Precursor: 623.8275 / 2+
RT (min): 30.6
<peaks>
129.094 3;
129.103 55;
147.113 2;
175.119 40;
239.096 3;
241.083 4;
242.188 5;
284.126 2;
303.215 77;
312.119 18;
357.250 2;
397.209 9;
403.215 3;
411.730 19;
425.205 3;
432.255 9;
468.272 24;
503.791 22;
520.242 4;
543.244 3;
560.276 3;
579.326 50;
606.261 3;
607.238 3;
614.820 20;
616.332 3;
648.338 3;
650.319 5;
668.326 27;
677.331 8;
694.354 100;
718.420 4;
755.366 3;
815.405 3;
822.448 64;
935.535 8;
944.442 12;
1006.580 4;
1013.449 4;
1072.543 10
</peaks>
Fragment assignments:
175.119 → y(1)+
241.083 → b(2)+
242.188 → internal LK
284.126 → a(3)+
303.215 → y(2)+
312.119 → b(3)+
397.209 → a(4)+
403.215 → y(6)-NH3++
411.730 → y(6)++
425.205 → b(4)+
432.255 → y(3)+
468.272 → y(7)++
503.791 → y(8)++
520.242 → internal KDFE
579.326 → y(4)+
614.820 → precursor-H2O++
650.319 → b(6)-H2O+
668.326 → b(6)+
677.331 → y(5)-NH3+
694.354 → y(5)+
815.405 → b(7)+
822.448 → y(6)+
935.535 → y(7)+
944.442 → b(8)+
1006.580 → y(8)+
1072.543 → b(9)+
Sequences that fit: {"[-17.0265]-QEALKDFEKR": "near certain, 99%"}
PTMs: cyclisation to pyroglutamate on the N-terminus
Molecular formula: C55H87N15O18
Precursor error: +4.1 ppm
Bond coverage: 8 of 9
Protein match: Serine/threonine-protein phosphatase 4 regulatory subunit 2 (PPP4R2, Q9NY27)
Residues: 7-16
Organism: Homo sapiens
Neutral mass: 1245.640 Da
Stretches of unproven order: Q1-E2

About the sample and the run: The origin of the sample is Homo sapiens. Fragmentation technique: HCD.